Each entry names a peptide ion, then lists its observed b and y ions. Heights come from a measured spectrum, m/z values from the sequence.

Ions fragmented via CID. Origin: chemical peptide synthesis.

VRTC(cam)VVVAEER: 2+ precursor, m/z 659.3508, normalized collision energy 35
256.177	3 = b2+
304.162	56 = y2+
357.224	1 = b3+
358.200	1 = b6++
401.227	1 = y7++
407.734	1 = b7++
433.204	3 = y3+
443.252	1 = b8++
481.242	1 = y8++
504.241	7 = y4+
507.774	1 = b9++
517.255	2 = b4+
531.766	3 = y9++
603.310	13 = y5+
609.817	4 = y10++
616.324	5 = b5+
702.378	15 = y6+
715.392	7 = b6+
801.446	7 = y7+
814.460	19 = b7+
885.497	15 = b8+
961.477	8 = y8+
1014.540	100 = b9+
1062.525	33 = y9+
1143.583	26 = b10+

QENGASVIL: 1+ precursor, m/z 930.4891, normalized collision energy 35
258.108	1 = b2+
344.254	1 = y3+
372.151	4 = b3+
429.173	4 = b4+
431.286	2 = y4+
500.210	18 = b5+
502.324	1 = y5+
559.345	5 = y6+
587.242	6 = b6+
673.388	8 = y7+
686.310	50 = b7+
799.394	100 = b8+
802.430	1 = y8+

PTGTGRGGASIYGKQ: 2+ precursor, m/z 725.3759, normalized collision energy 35
256.129	1 = b3+
275.171	3 = y2+
314.164	1 = b7++
332.193	8 = y3+
357.177	1 = b4+
378.193	1 = b9++
414.198	1 = b5+
421.709	1 = b10++
478.251	5 = b11++
495.256	14 = y4+
547.291	1 = y11++
559.783	6 = b12++
570.299	7 = b6+
588.294	4 = b13++
597.815	1 = y12++
608.340	3 = y5+
626.326	15 = y13++
627.321	2 = b7+
652.341	100 = b14++
676.849	9 = y14++
684.342	3 = b8+
695.372	5 = y6+
755.379	9 = b9+
766.409	1 = y7+
823.431	1 = y8+
842.411	6 = b10+
880.452	4 = y9+
955.496	49 = b11+
1036.553	1 = y10+
1093.575	2 = y11+
1118.559	44 = b12+
1175.580	27 = b13+
1194.623	1 = y12+
1251.644	3 = y13+
1303.675	9 = b14+
1352.692	1 = y14+